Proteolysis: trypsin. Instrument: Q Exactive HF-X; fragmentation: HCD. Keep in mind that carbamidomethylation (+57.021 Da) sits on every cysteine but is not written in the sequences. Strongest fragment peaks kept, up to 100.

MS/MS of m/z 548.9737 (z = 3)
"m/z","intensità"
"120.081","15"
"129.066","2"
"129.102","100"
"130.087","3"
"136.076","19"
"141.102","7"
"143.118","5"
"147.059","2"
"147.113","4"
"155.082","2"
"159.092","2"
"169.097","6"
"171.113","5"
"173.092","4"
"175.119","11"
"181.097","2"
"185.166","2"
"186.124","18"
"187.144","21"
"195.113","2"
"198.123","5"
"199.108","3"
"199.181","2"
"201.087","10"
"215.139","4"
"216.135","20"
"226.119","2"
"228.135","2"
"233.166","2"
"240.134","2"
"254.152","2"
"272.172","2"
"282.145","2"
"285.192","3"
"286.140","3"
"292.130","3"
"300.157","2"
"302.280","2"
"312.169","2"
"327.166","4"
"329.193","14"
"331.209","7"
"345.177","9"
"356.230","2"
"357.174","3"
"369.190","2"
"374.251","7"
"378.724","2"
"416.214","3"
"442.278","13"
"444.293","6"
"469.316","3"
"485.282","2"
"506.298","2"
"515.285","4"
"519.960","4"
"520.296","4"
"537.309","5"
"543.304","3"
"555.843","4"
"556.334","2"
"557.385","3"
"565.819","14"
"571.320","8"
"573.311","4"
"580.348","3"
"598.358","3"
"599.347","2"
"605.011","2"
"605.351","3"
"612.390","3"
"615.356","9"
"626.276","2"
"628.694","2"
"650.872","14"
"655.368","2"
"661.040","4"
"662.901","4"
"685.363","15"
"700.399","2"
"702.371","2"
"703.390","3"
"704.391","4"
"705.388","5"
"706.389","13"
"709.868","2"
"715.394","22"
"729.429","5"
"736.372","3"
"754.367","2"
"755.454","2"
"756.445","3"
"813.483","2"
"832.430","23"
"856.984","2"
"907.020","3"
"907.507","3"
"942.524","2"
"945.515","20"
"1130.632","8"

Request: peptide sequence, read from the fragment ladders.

For precursor m/z 548.9737 and charge 3+: neutral mass 1643.899 Da.

The y ladder begins at 19.018 (water plus a proton) and is read from the C-terminus:
y1 175.119: +156.101 = R
y2 272.172: +97.053 = P
y3 329.193: +57.021 = G
y4 442.278: +113.085 = L/I
y5 571.320: +129.042 = E
y6 685.363: +114.043 = N
y7 832.430: +147.067 = F
y8 945.515: +113.085 = L/I
y10 1130.632: +185.117 = tentatively G + K, order unknown
Remainder from the last y ion to MH+: 514.27 = a stretch that the mass alone does not identify

For the b series, read from the N-terminus and start from a proton (1.007):
b2 216.135: +215.128 = tentatively K + S, order unknown
b3 345.177: +129.042 = E
b4 416.214: +71.037 = A
b5 515.285: +99.071 = V
b7 700.399: +185.114 = tentatively G + K, order unknown
b8 813.483: +113.084 = L/I

These singly charged ions give only part of the sequence: (215.128 Da)EAV(185.114 Da)LFNELGPR. L is written for L/I.

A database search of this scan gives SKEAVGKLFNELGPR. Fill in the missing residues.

215.128 = SK (calculated 215.127)
185.114 = GK (calculated 185.116)
Whole peptide: calculated 1643.900 Da, measured 1643.899.

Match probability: 99%
Annotation: 120.081 (immonium F) | 143.118 (internal AV-CO) | 155.082 (internal GP) | 171.113 (internal AV) | 173.092 (b(3) 2+) | 175.119 (y(1)) | 186.124 (internal GK) | 198.123 (b(2)-H2O) | 199.108 (b(2)-NH3) | 201.087 (internal EA) | 216.135 (b(2)) | 272.172 (y(2)) | 282.145 (internal EAV-H2O) | 285.192 (internal VGK) | 300.157 (internal EAV) | 312.169 (y(3)-NH3) | 327.166 (b(3)-H2O) | 329.193 (y(3)) | 345.177 (b(3)) | 416.214 (b(4)) | 442.278 (y(4)) | 515.285 (b(5)) | 519.960 (y(14) 3+) | 520.296 (y(14) 3+ isotope) | 537.309 (y(9) 2+) | 565.819 (y(10) 2+) | 571.320 (y(5)) | 615.356 (y(11) 2+) | 650.872 (y(12) 2+) | 685.363 (y(6)) | 700.399 (b(7)) | 706.389 (y(13)-H2O 2+) | 715.394 (y(13) 2+) | 813.483 (b(8)) | 832.430 (y(7)) | 945.515 (y(8)) | 1130.632 (y(10))
Probably co-isolated: INKLVQGKGPVAEQGDLIGVR/4 at m/z 548.57, with 228.135 (b(2)) | 331.209 (y(3)) | 356.230 (b(3)) | 444.293 (y(4)) | 469.316 (b(4)) | 729.429 (y(7))